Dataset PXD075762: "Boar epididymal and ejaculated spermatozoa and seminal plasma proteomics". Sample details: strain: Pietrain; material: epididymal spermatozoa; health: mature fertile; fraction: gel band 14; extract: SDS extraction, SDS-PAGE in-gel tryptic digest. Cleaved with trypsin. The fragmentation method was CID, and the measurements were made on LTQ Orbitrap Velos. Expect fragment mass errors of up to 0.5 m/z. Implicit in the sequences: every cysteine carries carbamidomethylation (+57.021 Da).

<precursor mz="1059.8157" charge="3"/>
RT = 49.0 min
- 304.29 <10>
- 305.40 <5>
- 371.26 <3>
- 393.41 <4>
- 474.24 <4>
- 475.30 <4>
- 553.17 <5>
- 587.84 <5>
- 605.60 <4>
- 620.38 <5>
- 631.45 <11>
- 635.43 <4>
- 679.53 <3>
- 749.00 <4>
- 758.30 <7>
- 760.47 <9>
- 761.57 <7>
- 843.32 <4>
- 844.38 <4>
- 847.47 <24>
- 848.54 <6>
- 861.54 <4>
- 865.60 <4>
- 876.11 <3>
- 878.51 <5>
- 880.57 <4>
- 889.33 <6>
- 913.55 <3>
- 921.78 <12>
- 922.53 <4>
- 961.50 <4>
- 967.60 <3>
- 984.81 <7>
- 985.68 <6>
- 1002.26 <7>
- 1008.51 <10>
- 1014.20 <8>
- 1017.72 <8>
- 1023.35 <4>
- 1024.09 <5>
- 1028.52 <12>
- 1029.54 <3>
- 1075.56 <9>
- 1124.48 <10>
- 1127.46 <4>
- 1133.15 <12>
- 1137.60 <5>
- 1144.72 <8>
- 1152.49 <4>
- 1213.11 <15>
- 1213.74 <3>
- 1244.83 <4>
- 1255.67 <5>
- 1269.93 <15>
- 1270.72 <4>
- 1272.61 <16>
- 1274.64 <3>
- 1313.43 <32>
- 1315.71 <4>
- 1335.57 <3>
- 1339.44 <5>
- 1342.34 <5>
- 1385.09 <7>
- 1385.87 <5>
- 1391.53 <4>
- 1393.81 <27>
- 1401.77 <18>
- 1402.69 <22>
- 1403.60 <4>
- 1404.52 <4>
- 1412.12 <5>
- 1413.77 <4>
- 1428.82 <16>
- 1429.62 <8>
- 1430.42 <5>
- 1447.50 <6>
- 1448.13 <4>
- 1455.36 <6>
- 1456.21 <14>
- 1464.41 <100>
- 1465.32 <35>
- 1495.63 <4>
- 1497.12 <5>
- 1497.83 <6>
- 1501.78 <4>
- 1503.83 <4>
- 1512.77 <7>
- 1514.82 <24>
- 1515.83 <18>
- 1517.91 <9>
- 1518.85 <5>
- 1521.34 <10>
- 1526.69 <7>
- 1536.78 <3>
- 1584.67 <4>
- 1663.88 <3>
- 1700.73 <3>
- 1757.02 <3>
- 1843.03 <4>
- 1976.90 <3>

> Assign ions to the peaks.
631.45 y5, 760.47 y6, 847.47 y7, 1144.72 y9, 1272.61 y10, 1401.77 y11, 1514.82 y12, 878.51 y14^2+, 1843.03 y15, 1075.56 y17^2+, 1133.15 y18^2+, 1213.11 y19^2+, 1269.93 y20^2+, 1313.43 y21^2+, 1428.82 y23^2+, 1464.41 y24^2+, 1014.20 y25^3+, 393.41 b4, 1028.52 b9, 1335.57 b11, 1663.88 b14, 1017.72 b17^2+, 967.60 y8-17, 1255.67 y10-17, 1497.83 y12-17, 304.29 b3-18, 921.78 b23^3+ or y15^2+, 1008.51 b17-18^2+ or y25-18^3+, 848.54 y7 13C, 1029.54 b9 13C, 1515.83 y12 13C

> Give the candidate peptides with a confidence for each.
HLAACSLCDFCSLKLEQCHSETNLQR [0.99]

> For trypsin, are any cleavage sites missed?
No cut occurred after K14, so the count is 1.

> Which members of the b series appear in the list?
b4, b9, b11, b14 and b17.